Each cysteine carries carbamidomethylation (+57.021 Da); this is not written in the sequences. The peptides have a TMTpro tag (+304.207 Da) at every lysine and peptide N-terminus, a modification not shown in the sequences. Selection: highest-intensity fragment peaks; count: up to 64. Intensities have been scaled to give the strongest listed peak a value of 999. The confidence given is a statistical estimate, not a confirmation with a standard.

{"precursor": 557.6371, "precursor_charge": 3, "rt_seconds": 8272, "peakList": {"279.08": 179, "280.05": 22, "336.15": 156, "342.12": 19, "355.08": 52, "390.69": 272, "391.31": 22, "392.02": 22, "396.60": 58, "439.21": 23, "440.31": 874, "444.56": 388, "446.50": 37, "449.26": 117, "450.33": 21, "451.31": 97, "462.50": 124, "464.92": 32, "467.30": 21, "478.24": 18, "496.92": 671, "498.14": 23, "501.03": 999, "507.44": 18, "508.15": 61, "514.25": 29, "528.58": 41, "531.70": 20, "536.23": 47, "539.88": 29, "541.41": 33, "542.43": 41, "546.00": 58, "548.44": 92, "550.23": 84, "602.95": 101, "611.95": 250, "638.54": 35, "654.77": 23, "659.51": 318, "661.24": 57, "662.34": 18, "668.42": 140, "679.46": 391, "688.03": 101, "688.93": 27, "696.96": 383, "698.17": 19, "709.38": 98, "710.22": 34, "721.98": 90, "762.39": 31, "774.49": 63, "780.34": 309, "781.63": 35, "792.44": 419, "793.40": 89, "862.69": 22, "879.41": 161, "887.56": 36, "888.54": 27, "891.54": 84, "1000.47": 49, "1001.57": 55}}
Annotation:
* 279.08 = y2
* 336.15 = y3
* 390.69 = b5^2
* 440.31 = b6^2
* 449.26 = y4
* 450.33 = y4 M+1
* 496.92 = b7^2
* 550.23 = y5
* 602.95 = b9-18^2
* 611.95 = b9^2
* 659.51 = b10-18^2
* 668.42 = b10^2
* 679.46 = y6
* 688.03 = b11-18^2
* 696.96 = b11^2
* 709.38 = b4
* 710.22 = b4 M+1
* 762.39 = b5-18
* 780.34 = b5
* 792.44 = y7
* 793.40 = y7 M+1
* 879.41 = b6
* 891.54 = y8
Suggested sequence: FADAAVLETLGPY, probability 0.99
Modified residues: only the fixed ones; Molecular formula: C72[13C]7H120N14[15N]2O23; Error: +0.4 ppm; Share of listed intensity explained: 64%; Cleavages seen: 8 of 12; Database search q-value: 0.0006; Protein match: Retinol-binding protein 3 (Rbp3, P49194); Residues: 445-457; Neutral mass: 1669.889 Da; Peptide ends: one end was not made by the enzyme; Order not fixed by the main ion series: F1-A4, P12-Y13

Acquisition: The specimen is from Mus musculus. Sample details: material: retina; mixed conditions: nine mouse strains at 4, 12 and 18 months, both sexes, plus pooled carrier channel. Digestion of the proteins employed trypsin. Which instrument and fragmentation? Orbitrap Eclipse and CID. Low-resolution MS/MS; allow 0.5 m/z on fragment masses.